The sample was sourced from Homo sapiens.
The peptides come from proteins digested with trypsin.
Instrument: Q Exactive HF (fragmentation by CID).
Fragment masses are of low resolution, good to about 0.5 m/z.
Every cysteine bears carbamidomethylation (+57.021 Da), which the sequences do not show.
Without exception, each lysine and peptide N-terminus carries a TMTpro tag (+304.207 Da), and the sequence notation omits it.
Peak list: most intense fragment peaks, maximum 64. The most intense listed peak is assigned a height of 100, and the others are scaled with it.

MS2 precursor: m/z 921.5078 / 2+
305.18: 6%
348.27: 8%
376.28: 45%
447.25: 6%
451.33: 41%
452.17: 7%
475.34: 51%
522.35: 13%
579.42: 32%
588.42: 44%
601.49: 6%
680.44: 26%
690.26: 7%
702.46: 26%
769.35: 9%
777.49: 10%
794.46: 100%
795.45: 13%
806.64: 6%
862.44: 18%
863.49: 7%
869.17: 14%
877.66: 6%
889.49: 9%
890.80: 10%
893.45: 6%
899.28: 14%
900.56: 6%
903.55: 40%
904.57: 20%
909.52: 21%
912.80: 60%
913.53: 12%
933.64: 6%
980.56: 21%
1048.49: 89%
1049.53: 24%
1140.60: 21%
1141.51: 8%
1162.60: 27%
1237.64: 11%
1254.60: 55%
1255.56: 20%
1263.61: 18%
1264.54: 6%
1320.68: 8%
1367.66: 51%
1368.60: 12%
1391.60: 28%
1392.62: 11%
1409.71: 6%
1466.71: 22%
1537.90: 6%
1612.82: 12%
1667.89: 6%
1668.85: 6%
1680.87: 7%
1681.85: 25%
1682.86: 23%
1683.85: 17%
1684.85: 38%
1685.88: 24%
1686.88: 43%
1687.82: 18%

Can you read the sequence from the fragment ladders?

A neutral mass of 1841.001 Da follows from the precursor at m/z 921.5078 with charge 2+.

y ions read from the C-terminal end; the starting point is water plus a proton (19.018):
y1 451.33: +432.31 = K(+304.21)
y2 522.35: +71.02 = A
y3 579.42: +57.07 = G
y4 680.44: +101.02 = T
y5 794.46: +114.02 = N
y6 909.52: +115.06 = D
y7 980.56: +71.04 = A
y8 1140.60: +160.04 = C(+57.02)
y9 1254.60: +114.00 = N
y10 1367.66: +113.06 = L/I
y11 1466.71: +99.05 = V
The last y ion falls 375.30 short of MH+, which corresponds to A with the terminal +304.21

Beginning at a proton (1.007), read the b ions from the N-terminus:
b1 376.28: +375.27 = A with the terminal +304.21
b2 475.34: +99.06 = V
b3 588.42: +113.08 = L/I
b4 702.46: +114.04 = N
b5 862.44: +159.98 = C(+57.02)
b6 933.64: +71.20 = A
b7 1048.49: +114.85 = D
b8 1162.60: +114.11 = N
b9 1263.61: +101.01 = T
b10 1320.68: +57.07 = G
b11 1391.60: +70.92 = A
From the final b ion to the full peptide (MH+, water subtracted): 432.40 = K(+304.21)

Assigned peptide AVINCADNTGAK, theoretical mass 1840.996 Da. The ladders do not distinguish L from I.

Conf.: very strong
Interpreted peaks: 794.46 = y5, 1048.49 = b7, 912.80 = precursor-18(2+), 1254.60 = y9, 1367.66 = y10, 475.34 = b2, 376.28 = b1, 588.42 = b3, 451.33 = y1, 579.42 = y3, 1391.60 = b11, 1162.60 = b8, 680.44 = y4, 702.46 = b4, 1049.53 = b7 M+1, 1466.71 = y11, 1140.60 = y8, 909.52 = y6, 980.56 = y7, 1255.56 = y9 M+1, 1263.61 = b9, 862.44 = b5, 795.45 = y5 M+1, 522.35 = y2, 1368.60 = y10 M+1, 1237.64 = y9-17, 1392.62 = b11 M+1, 777.49 = y5-17, 1141.51 = y8 M+1, 1320.68 = b10, 348.27 = a1, 452.17 = y1 M+1, 863.49 = b5 M+1, 933.64 = b6, 447.25 = a2, 1264.54 = b9 M+1